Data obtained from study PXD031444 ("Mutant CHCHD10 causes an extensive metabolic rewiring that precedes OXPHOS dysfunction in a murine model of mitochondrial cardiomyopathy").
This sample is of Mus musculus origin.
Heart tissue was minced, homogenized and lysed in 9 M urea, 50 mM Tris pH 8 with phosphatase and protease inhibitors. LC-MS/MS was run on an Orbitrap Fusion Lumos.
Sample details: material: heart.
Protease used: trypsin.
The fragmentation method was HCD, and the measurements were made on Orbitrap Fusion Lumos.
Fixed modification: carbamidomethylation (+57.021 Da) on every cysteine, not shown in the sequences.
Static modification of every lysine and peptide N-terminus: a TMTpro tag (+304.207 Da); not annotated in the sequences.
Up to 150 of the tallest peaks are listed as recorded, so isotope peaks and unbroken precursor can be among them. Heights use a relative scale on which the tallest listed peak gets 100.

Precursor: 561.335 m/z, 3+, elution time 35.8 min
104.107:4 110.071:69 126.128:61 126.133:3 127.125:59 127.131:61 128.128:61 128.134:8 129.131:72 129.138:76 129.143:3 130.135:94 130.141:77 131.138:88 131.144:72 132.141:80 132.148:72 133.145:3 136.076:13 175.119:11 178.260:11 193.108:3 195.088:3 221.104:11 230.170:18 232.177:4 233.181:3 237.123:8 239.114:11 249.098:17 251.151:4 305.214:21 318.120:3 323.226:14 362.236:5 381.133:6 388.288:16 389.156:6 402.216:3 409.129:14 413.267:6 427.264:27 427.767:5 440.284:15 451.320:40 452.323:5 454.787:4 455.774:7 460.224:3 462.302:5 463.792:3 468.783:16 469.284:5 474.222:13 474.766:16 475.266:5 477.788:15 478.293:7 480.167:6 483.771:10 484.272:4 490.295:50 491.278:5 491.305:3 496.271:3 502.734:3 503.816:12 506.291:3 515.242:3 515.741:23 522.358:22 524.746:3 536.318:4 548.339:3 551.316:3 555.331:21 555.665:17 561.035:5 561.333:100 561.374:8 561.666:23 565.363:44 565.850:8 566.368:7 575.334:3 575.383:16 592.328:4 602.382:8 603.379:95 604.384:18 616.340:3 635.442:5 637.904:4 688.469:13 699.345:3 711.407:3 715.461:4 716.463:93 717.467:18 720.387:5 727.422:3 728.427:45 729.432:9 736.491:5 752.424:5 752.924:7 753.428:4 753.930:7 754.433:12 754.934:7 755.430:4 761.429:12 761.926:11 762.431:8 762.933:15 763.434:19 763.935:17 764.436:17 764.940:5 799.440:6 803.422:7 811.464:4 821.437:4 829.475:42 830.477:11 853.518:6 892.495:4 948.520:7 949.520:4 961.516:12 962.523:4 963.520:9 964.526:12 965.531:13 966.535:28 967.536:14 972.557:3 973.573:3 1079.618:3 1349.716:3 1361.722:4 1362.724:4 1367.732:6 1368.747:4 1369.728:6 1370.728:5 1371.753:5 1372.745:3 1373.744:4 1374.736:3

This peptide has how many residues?
Its length is 9 residues.

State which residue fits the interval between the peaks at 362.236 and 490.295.
The difference is 128.059, which corresponds to glutamine (Q), residue mass 128.059.

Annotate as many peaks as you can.
- y1, 451.320
- y2, 565.363
- y3, 728.427
- y4, 829.475
- y5, 966.535
- y5(2+), 483.771
- y6, 1079.618
- b1, 362.236
- b2, 490.295
- b3, 603.379
- b4, 716.463
- b5, 853.518
- b5(2+), 427.264
- b6(2+), 477.788
- b8(2+), 616.340
- y2-17, 548.339
- y3-17, 711.407
- y4-18, 811.464
- y5-18, 948.520
- y5-18(2+), 474.766
- b6-18(2+), 468.783
- a2, 462.302
- a3, 575.383
- a4, 688.469
- precursor-18(3+), 555.331
- precursor(3+), 561.333
- internal HT-18, 221.104
- internal HT, 239.114
- internal IH, 251.151
- imm(H), 110.071
- imm(Y), 136.076
- tag ion, 305.214
- reporter, 126.128
- reporter, 126.133
- reporter, 127.125
- reporter, 127.131
- reporter, 128.128
- reporter, 128.134
- reporter, 129.131
- reporter, 129.138
- reporter, 129.143
- reporter, 130.135
- reporter, 130.141
- reporter, 131.138
- reporter, 131.144
- reporter, 132.141
- reporter, 132.148
- reporter, 133.145
- b5(2+) isotope, 427.767
- y1 isotope, 452.323
- b6-18(2+) isotope, 469.284
- y5-18(2+) isotope, 475.266
- b6(2+) isotope, 478.293
- y5(2+) isotope, 484.272
- precursor-18(3+) isotope, 555.665
- precursor(3+) isotope, 561.666
- y2 isotope, 566.368
- b3 isotope, 604.384
- b4 isotope, 717.467
- y3 isotope, 729.432
- y4 isotope, 830.477
- y5-18 isotope, 949.520
- y5 isotope, 967.536

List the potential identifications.
GQLIHTYNK - 0.99

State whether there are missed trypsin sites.
None.

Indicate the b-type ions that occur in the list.
b1, b2, b3, b4, b5, b6 and b8.